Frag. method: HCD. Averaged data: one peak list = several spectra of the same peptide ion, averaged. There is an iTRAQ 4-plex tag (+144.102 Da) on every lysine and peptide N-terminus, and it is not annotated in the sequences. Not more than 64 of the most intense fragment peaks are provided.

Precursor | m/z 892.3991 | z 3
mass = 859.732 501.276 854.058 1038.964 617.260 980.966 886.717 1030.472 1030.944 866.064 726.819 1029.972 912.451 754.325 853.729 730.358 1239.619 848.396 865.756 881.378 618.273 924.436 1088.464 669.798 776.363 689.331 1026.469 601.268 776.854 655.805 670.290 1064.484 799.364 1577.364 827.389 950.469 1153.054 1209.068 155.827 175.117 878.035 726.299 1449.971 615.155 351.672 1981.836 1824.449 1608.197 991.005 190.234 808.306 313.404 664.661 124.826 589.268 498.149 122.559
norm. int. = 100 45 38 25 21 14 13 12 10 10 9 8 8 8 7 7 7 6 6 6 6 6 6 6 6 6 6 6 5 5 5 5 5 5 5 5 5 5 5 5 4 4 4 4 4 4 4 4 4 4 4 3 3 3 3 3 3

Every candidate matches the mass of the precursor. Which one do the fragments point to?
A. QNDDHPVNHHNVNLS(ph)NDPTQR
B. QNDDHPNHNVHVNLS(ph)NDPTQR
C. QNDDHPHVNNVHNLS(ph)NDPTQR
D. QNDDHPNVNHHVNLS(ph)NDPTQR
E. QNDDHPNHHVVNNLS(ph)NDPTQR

Answer: A
Matched b and y ions: 13 for A, 9 for B, 9 for C, 10 for D and 9 for E.

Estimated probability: 0.99
Marked peaks: 175.117: y1; 501.276: y4; 589.268: a4; 601.268: b9^2+; 617.260: b4; 618.273: b4 iso1; 669.798: b10^2+; 670.290: b10^2+ iso1; 726.819: b11^2+; 730.358: y6; 754.325: b5; 776.363: b12^2+; 776.854: b12^2+ iso1; 799.364: y7-98; 859.732: precursor-98^3+; 881.378: b14-17^2+; 886.717: precursor-17^3+; 912.451: y8-98; 924.436: b15-98^2+; 950.469: b7; 980.966: y17-98^2+; 1026.469: y9-98; 1029.972: y17^2+; 1030.472: b16^2+; 1038.964: b17-98^2+; 1064.484: b8; 1153.054: y20-98^2+; 1239.619: y11-98